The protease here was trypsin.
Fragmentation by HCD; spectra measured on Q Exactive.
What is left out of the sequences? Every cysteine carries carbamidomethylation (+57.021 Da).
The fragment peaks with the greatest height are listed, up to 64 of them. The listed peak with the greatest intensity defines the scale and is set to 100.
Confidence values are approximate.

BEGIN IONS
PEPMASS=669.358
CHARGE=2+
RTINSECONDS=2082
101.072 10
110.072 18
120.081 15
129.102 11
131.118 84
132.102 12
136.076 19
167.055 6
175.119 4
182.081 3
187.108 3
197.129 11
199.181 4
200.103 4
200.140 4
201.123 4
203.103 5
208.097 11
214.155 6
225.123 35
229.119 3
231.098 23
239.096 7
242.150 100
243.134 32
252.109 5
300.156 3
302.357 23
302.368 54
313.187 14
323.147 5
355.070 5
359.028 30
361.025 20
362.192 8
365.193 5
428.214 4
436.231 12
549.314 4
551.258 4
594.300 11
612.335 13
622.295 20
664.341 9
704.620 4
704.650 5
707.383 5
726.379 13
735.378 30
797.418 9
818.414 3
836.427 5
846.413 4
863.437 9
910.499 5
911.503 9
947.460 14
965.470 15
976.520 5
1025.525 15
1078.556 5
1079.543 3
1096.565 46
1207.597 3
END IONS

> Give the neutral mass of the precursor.
Computed: 1336.701 Da. Method: (m/z − 1.00728) × 2.

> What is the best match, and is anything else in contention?
LQADLANHITEL
Match probability: 99%

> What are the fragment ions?
132.102 -> y(1), 362.192 -> y(3), 797.418 -> y(7), 910.499 -> y(8), 1025.525 -> y(9), 1096.565 -> y(10), 242.150 -> b(2), 313.187 -> b(3), 428.214 -> b(4), 612.335 -> b(6), 726.379 -> b(7), 863.437 -> b(8), 976.520 -> b(9), 243.134 -> y(2)-H2O, 1078.556 -> y(10)-H2O, 1079.543 -> y(10)-NH3, 1207.597 -> y(11)-NH3, 225.123 -> b(2)-NH3, 846.413 -> b(8)-NH3, 214.155 -> a(2), 200.103 -> internal-QA, 201.123 -> internal-DL-CO, 203.103 -> internal-TE-CO, 229.119 -> internal-DL, 231.098 -> internal-TE, 252.109 -> internal-NH, 300.156 -> internal-ADL, 323.147 -> internal-ANH, 365.193 -> internal-NHI, 436.231 -> internal-LANH, 101.072 -> Imm-Q, 110.072 -> Imm-H